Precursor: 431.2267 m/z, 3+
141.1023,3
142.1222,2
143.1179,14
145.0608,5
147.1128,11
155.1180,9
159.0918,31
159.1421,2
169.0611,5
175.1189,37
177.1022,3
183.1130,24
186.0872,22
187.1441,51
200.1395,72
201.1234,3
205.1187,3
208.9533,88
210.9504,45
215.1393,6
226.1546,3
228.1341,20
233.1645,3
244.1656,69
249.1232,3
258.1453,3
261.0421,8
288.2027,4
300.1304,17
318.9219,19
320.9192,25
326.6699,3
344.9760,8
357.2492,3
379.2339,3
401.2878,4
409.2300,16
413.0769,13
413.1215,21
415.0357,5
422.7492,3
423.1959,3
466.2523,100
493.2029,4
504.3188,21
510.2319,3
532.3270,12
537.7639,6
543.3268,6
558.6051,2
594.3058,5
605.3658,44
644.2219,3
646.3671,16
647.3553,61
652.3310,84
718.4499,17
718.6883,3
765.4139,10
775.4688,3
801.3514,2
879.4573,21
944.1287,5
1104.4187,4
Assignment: NLGQNLWGPHR, 99%
Modifications: none; Monoisotopic mass: 1290.6582 Da; Error: +0.1 ppm; Matched intensity: 37%; Bonds covered: 7 of 10; From protein: Protein RCC2 (Rcc2, Q8BK67); Organism: Mus musculus; Neutral mass: 1290.658 Da; Residues whose order the peaks leave open: N1-L2, G3-Q4, P9-H10
Labelled peaks: y4 (466.25) | y5 (652.33) | a2 (200.14) | y1 (175.12) | imm(W) (159.09) | y7 (879.46) | b2 (228.13) | GQN internal (300.13) | y3 (409.23) | y6 (765.41) | y5 2+ (326.67) | y3 2+ (205.12) | b5-NH3 (510.23)

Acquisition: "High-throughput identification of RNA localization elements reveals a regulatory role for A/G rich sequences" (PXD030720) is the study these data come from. The sample under study is from Mus musculus. Experimental condition: material: RNA pull-down eluate from differentiated neuronal cell lysate; extract: desthiobiotinylated RNA affinity purification. The peptides result from digestion with trypsin. Instrument = Q Exactive HF. Note that fragments of known charge are reported as if singly charged.